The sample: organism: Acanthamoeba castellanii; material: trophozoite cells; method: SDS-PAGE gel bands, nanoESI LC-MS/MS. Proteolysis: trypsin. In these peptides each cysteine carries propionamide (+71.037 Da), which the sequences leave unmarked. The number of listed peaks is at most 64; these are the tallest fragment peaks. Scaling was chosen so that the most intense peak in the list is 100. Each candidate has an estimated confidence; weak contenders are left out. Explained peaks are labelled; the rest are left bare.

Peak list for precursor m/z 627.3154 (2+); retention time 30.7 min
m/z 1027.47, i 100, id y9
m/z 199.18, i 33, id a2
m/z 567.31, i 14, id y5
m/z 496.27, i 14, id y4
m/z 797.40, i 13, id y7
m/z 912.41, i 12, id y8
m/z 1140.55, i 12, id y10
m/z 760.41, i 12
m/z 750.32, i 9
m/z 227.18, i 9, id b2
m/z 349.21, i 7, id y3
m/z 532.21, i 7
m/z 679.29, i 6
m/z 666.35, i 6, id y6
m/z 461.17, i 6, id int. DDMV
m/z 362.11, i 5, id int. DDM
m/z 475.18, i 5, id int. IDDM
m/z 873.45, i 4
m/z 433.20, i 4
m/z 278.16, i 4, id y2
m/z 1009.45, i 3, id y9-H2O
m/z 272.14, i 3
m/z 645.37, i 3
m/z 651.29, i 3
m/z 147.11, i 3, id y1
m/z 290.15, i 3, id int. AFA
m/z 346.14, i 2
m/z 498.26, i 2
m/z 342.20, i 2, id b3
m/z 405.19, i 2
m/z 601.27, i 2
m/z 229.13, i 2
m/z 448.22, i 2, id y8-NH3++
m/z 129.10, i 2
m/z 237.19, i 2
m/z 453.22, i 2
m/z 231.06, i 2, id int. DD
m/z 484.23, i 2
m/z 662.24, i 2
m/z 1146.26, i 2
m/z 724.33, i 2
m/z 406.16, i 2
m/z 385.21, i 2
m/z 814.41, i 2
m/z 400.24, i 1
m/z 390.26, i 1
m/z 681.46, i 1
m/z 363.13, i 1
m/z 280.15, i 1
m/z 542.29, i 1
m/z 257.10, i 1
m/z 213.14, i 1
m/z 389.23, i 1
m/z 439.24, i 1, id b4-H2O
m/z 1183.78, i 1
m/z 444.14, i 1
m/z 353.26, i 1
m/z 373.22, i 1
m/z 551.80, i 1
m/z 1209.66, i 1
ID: LIDDMVAFAMK (99%)
PTMs: none; Formula: C56H92N12O16S2; Monoisotopic mass: 1252.6196 Da; Bonds covered: 10 of 10; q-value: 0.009; Measured neutral mass: 1252.616 Da; Stretches of unproven order: none